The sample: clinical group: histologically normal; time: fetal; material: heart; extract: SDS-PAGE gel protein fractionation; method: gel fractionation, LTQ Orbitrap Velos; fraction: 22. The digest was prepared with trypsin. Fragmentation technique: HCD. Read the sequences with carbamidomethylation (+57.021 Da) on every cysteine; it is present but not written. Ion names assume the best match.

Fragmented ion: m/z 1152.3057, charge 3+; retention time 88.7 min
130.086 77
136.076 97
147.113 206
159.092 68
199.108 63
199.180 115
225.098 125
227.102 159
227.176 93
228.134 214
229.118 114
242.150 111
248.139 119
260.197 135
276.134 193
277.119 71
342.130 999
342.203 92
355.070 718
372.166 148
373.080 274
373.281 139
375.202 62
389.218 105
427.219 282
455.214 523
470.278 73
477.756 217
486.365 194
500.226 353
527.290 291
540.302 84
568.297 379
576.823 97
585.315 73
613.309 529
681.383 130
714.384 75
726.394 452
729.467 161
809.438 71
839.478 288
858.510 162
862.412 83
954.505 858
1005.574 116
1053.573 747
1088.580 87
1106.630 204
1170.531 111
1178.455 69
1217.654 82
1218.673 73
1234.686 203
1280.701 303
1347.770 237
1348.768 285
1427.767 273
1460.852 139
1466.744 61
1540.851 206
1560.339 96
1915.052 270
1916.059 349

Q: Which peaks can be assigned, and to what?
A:
mz,ion
130.086,y1-NH3
147.113,y1
159.092,immonium W
199.108,PE-CO internal
199.180,IL-CO internal
225.098,b2
227.102,PE internal
227.176,IL internal
228.134,VQ internal
229.118,LD internal
242.150,QI internal
248.139,FQ-CO internal
260.197,y2
276.134,FQ internal
277.119,FE internal
342.130,PED internal
342.203,LLD internal
372.166,b3
373.281,y3
375.202,VQF internal
389.218,FQI internal
455.214,LPED internal
470.278,GWLL internal
477.756,b8 2+
486.365,y4
500.226,b4
527.290,b9 2+
568.297,PEDII internal
576.823,b10 2+
585.315,a5
613.309,b5
681.383,PEDIII internal
714.384,b12 2+
726.394,b6
729.467,y6
839.478,b7
858.510,y7
954.505,b8
1005.574,y8
1053.573,b9
1106.630,y9
1217.654,y10-NH3
1234.686,y10
1280.701,b11
1347.770,y11
1348.768,y11 isotope
1427.767,b12
1460.852,y12
1540.851,b13
1915.052,y16
1916.059,y16 isotope

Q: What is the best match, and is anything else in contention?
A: SHFQILLDVVQFLPEDIIIQTFEGWLLIK
Confidence in the match: 99%
Lower-ranked matches: nothing close

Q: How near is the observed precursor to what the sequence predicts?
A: The error is 0.0 ppm relative to the theoretical m/z of 1152.3057.

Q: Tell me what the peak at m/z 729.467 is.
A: The ion y6 accounts for m/z 729.467: the last 6 residues (GWLLIK), charge 1+.

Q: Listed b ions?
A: b2, b3, b4, b5, b6, b7, b8, b9, b10, b11, b12 and b13.

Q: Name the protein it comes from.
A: Heat shock protein beta-3 (HSPB3, Q12988), residues 69 to 97.